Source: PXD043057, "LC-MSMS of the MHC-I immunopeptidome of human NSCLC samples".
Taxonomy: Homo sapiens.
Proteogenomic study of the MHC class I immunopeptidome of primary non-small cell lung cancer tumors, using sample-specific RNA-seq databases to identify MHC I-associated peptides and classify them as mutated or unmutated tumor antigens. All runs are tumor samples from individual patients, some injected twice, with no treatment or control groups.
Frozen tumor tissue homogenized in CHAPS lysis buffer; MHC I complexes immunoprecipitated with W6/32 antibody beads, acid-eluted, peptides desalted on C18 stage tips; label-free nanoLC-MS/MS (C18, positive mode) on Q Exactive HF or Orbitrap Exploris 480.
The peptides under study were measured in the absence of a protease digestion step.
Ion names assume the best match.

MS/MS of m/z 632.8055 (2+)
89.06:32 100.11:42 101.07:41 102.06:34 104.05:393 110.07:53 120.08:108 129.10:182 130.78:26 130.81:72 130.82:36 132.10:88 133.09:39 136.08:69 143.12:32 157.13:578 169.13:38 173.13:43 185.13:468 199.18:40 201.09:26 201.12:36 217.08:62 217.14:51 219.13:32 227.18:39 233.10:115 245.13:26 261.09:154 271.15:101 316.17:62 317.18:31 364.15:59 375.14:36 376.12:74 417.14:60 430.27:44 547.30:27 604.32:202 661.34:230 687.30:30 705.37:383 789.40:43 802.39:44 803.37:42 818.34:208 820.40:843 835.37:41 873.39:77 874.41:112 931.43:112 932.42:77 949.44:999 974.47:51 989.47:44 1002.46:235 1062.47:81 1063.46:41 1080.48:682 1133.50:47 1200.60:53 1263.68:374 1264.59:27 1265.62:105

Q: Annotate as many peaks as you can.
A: 132.10 (y1) | 547.30 (y4) | 604.32 (y5) | 705.37 (y6) | 820.40 (y7) | 949.44 (y8) | 1080.48 (y9) | 185.13 (b2) | 316.17 (b3) | 874.41 (b8) | 1002.46 (b9) | 1133.50 (b10) | 245.13 (y2-H2O) | 802.39 (y7-H2O) | 803.37 (y7-NH3) | 931.43 (y8-H2O) | 932.42 (y8-NH3) | 1062.47 (y9-H2O) | 1063.46 (y9-NH3) | 157.13 (a2) | 974.47 (a9) | 217.08 (int DT) | 233.10 (int ME-CO) | 261.09 (int ME) | 376.12 (int MED) | 101.07 (Imm-Q) | 102.06 (Imm-E) | 104.05 (Imm-M)

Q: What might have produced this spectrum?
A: ALMEDTGRQML
Assignment confidence: confident

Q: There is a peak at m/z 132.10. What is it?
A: The peak at m/z 132.10 is the ion y1, which here means the last residue (L), charge 1+.